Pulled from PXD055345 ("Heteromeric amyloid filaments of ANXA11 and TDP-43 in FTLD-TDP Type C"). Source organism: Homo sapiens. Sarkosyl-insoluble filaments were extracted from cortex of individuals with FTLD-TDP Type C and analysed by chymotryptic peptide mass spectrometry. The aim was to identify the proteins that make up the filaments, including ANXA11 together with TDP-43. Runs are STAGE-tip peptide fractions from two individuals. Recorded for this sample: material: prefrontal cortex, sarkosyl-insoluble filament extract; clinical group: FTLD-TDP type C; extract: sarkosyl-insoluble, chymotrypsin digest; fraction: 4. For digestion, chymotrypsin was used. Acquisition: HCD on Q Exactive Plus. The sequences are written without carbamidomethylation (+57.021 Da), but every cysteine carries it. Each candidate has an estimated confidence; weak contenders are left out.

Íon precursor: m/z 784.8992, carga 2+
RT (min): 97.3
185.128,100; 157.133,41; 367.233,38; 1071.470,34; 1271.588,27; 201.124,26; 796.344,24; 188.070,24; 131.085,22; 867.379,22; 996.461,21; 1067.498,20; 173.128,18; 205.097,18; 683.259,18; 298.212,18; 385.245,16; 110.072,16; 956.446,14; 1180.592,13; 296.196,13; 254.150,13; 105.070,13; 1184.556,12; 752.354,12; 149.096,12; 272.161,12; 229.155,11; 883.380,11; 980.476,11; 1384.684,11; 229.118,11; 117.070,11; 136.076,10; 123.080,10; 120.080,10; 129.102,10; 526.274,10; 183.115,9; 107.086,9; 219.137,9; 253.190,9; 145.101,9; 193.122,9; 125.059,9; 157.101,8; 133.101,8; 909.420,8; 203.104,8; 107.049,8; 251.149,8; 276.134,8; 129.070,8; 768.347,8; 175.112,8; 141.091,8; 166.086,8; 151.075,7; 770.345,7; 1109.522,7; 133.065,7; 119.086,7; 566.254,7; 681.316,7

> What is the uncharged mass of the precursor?
Evaluating 2 × (m/z − 1.00728) gives 1567.784 Da.

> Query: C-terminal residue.
Tryptophan [W].

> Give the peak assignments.
110.072,immonium H
157.133,a2
173.128,int LS-CO
185.128,b2
201.124,int LS
205.097,y1
229.118,int ID
251.149,int HL
254.150,int ALS-H2O
272.161,int ALS
276.134,y2
298.212,b3
367.233,b4-H2O
385.245,b4
526.274,y4
770.345,y6
956.446,y8
1071.470,y9
1180.592,b11
1184.556,y10
1271.588,y11
1384.684,y12

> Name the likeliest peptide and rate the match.
#1 IALSIDSVEDHLAW: confident, 99%

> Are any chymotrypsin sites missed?
Cleavage was missed after L3 and L12, for a total of 2.